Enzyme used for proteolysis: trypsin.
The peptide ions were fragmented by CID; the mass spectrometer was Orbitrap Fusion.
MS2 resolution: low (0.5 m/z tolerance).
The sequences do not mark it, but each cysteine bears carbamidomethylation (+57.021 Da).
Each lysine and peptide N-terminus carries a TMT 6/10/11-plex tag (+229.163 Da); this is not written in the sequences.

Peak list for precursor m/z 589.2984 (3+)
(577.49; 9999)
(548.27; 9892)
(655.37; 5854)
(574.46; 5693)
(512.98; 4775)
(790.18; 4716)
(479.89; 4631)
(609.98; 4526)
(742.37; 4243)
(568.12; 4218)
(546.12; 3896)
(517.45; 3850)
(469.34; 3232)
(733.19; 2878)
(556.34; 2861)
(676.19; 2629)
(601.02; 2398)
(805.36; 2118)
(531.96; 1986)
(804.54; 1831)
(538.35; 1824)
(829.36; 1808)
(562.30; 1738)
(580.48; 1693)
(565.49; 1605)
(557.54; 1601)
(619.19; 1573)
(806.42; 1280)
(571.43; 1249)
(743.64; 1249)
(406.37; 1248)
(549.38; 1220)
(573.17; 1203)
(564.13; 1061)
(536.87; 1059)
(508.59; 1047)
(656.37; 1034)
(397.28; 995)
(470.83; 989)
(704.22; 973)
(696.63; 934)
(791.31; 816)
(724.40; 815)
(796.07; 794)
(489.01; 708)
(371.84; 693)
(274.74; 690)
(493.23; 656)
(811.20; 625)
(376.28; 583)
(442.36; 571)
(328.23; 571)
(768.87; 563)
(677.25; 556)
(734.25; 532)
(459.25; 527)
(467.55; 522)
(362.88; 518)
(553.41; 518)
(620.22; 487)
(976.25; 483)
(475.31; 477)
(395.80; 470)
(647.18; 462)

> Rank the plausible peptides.
LVNVSSM(ox)GGGAPM(ox)ER 99%

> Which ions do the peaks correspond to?
548.27 = y4, 274.74 = y4^2+, 619.19 = y5, 676.19 = y6, 733.19 = y7, 790.18 = y8, 395.80 = y8^2+, 469.34 = y9^2+, 512.98 = y10^2+, 442.36 = b2, 655.37 = b4, 742.37 = b5, 829.36 = b6, 517.45 = b8^2+, 546.12 = b9^2+, 574.46 = b10^2+, 609.98 = b11^2+, 538.35 = b3-H2O, 724.40 = b5-H2O, 479.89 = b7-H2O^2+, 536.87 = b9-H2O^2+, 556.34 = b3 or y11^2+, 549.38 = y4 M+1, 620.22 = y5 M+1, 656.37 = b4 M+1, 677.25 = y6 M+1, 734.25 = y7 M+1, 791.31 = y8 M+1

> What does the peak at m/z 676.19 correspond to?
m/z 676.19, ion y6, the last 6 residues (GAPMER), charge 1+.

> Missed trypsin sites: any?
There are none.

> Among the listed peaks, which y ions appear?
y4, y5, y6, y7, y8, y9 and y10.

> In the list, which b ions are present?
b2, b4, b5, b6, b8, b9, b10 and b11.